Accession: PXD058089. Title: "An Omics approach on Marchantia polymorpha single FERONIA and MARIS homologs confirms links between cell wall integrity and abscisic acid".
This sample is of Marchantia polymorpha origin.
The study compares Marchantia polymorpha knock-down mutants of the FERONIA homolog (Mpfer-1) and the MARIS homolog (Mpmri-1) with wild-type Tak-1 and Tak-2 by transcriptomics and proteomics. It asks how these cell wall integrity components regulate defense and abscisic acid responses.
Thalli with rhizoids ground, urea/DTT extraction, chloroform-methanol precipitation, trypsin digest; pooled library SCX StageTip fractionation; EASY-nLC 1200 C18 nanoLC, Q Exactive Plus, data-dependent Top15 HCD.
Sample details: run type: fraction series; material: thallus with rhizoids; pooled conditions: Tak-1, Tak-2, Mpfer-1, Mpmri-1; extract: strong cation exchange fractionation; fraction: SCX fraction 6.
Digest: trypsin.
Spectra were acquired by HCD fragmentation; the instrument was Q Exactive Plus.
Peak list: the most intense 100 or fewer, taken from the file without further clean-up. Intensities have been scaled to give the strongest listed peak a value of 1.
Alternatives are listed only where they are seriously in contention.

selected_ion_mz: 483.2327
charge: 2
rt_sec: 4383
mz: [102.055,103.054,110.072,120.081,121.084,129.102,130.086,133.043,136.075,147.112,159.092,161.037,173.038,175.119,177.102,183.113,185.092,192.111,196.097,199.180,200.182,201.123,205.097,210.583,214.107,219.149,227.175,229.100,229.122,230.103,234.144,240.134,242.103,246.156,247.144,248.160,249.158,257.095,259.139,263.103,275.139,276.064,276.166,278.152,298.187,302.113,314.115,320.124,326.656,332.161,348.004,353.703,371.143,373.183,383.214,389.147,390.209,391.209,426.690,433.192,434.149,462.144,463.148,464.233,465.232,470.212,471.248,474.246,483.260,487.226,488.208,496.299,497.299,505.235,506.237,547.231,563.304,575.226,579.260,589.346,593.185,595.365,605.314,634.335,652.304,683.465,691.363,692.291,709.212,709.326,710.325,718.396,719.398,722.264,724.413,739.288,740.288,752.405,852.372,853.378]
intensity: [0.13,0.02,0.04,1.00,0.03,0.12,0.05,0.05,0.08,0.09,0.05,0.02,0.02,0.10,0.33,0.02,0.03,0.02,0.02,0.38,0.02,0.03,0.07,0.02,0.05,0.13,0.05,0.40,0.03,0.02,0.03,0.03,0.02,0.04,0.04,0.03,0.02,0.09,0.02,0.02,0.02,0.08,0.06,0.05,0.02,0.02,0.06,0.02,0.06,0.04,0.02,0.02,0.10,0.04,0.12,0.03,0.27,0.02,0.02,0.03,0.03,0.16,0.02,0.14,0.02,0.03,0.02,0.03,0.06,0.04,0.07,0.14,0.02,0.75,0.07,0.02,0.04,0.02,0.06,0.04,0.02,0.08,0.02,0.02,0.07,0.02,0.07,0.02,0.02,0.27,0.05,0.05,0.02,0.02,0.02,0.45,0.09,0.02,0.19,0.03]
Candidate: LLC[Carbamidomethyl]DWMK
Estimated probability: 0.99
Could also be: -
Modifications: carbamidomethylation on C3 | Theoretical neutral mass: 964.4510 Da | Explained intensity: 23% | Bond coverage: 6 of 6 | Stretches of unproven order: none
Marked peaks: 147.11 y1, 278.15 y2, 464.23 y3, 579.26 y4, 739.29 y5, 852.37 y6, 426.69 y6^2+, 227.18 b2, 129.10 y1-H2O, 130.09 y1-NH3, 722.26 y5-NH3, 199.18 a2, 133.04 imm(C(cam)), 159.09 imm(W), 200.18 a2 13C, 465.23 y3 13C, 740.29 y5 13C, 853.38 y6 13C